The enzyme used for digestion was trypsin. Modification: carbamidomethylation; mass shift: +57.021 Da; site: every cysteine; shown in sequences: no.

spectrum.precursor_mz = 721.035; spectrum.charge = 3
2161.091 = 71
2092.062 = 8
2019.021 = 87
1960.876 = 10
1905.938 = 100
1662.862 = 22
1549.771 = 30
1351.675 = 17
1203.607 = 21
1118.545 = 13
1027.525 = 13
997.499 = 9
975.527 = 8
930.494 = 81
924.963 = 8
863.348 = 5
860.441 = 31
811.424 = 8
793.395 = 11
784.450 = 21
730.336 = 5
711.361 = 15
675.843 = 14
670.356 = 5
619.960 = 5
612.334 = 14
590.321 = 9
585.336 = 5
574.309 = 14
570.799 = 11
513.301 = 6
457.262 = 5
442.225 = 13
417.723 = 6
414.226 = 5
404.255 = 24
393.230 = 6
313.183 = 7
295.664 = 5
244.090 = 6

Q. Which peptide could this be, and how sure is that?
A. AAIGEGLQAFCIPGSVADTRK
Estimated confidence: 0.99

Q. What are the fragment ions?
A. y18 (1905.938); y19 (2019.021); y9 (930.494); precursor (2161.091); y16^2 (860.441); y14 (1549.771); y3 (404.255); y15 (1662.862); y11 (1203.607); y13^2 (711.361); b7 (612.334); y12^2 (675.843); b5 (442.225); y5 (590.321); y17^2 (924.963); b9 (811.424); b4 (313.183); internal-GEG (244.090); y5^2 (295.664)

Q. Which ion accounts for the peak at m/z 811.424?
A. The annotation at m/z 811.424 is b9, which stands for the first 9 residues (AAIGEGLQA), charge 1+.